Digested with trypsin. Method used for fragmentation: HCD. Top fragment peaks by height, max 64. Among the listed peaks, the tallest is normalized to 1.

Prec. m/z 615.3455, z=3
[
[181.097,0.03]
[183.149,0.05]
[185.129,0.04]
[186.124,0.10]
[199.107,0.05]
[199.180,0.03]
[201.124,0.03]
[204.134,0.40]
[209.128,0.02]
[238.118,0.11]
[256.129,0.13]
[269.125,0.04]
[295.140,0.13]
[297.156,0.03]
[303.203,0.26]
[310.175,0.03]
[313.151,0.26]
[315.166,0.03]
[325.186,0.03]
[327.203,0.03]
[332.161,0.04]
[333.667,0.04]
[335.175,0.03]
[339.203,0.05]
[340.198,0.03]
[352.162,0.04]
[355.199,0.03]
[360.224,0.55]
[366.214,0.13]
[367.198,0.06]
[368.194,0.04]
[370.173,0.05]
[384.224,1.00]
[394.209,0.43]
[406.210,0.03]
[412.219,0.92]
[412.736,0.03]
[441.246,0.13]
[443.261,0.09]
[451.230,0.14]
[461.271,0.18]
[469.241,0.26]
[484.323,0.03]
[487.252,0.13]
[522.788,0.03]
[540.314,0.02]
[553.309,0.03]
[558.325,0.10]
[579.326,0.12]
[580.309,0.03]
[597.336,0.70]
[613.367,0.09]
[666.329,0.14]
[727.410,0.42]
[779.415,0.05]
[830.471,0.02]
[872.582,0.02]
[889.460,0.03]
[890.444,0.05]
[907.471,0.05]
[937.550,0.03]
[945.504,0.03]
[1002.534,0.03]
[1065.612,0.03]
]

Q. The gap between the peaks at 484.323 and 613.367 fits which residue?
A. Observed difference: 129.044. Matching residue: glutamate (E). Residue mass: 129.043.

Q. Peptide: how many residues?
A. Length: 16 residues.

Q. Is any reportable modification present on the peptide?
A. Negative.

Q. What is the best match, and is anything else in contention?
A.
#1 RLTLENPLQLPAYMGK [0.90]

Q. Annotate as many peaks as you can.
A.
y2+ 204.13
y3+ 335.18
y6+ 666.33
y6++ 333.67
y7+ 779.42
y8+ 907.47
b3++ 186.12
b4+ 484.32
b5+ 613.37
b6+ 727.41
b7++ 412.74
b8+ 937.55
b9+ 1065.61
y8-NH3+ 890.44
b6-H2O++ 355.20

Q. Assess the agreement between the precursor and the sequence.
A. The calculated m/z equals 615.3415; accordingly, the error equals +6.5 ppm.